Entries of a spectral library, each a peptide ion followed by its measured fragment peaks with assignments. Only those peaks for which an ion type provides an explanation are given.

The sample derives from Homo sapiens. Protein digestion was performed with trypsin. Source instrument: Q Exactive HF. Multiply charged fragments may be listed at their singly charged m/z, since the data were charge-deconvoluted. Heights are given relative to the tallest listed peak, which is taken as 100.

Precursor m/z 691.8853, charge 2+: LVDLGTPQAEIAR
peak 159.0773 / 6 = internal GT
peak 171.1122 / 11 = internal LG
peak 175.1193 / 18 = y1
peak 185.1643 / 50 = a2
peak 201.1234 / 19 = internal DL-CO
peak 213.1593 / 18 = b2
peak 226.1180 / 7 = internal PQ
peak 229.1186 / 8 = internal DL
peak 246.1568 / 8 = y2
peak 286.1394 / 12 = internal DLG
peak 328.1855 / 42 = b3
peak 392.7179 / 8 = y7(2+)
peak 784.4277 / 100 = y7
peak 885.4772 / 14 = y8
peak 924.4781 / 13 = y9-H2O
peak 942.4977 / 74 = y9
peak 1055.5765 / 12 = y10
peak 1170.6125 / 47 = y11
Confidence: 99%